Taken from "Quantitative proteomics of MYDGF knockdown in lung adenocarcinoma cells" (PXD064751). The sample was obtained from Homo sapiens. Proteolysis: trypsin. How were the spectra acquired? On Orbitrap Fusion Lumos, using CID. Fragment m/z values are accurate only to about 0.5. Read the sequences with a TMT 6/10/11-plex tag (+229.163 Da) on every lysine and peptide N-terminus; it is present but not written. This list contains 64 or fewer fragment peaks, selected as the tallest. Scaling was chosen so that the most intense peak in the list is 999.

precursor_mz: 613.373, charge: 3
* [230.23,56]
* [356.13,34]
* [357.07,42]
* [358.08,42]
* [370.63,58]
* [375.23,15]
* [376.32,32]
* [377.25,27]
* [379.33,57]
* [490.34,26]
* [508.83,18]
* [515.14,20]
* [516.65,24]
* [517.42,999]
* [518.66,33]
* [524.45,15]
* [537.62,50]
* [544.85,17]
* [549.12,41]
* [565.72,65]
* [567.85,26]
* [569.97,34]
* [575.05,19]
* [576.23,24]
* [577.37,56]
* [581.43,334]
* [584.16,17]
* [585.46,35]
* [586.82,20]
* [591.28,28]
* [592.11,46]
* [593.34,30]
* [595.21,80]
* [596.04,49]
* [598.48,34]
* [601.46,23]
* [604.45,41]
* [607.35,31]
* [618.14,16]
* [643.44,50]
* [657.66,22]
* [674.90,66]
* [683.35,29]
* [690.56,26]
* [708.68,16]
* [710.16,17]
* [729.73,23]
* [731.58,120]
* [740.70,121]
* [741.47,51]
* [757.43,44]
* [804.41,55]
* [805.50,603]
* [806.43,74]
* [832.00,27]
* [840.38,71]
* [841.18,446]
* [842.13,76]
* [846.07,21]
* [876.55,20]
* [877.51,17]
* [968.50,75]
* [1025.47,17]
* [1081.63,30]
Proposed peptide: FLSLDYIPQRK, secure
Molecular formula: C81[13C]8H142N18[15N]2O21
Calculated mass: 1837.0867 Da
Matched intensity: 49%
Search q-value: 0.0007
Taxon: Homo sapiens
Order not shown by the fragments: P8-R10
Marked peaks:
376.32  y1
490.34  b2
517.42  y6^2
577.37  b3
643.44  y3-NH3
674.90  y9^2
690.56  b4
731.58  y10^2
740.70  y4-NH3
757.43  y4
805.50  b5
806.43  b5 M+1
968.50  b6
1081.63  b7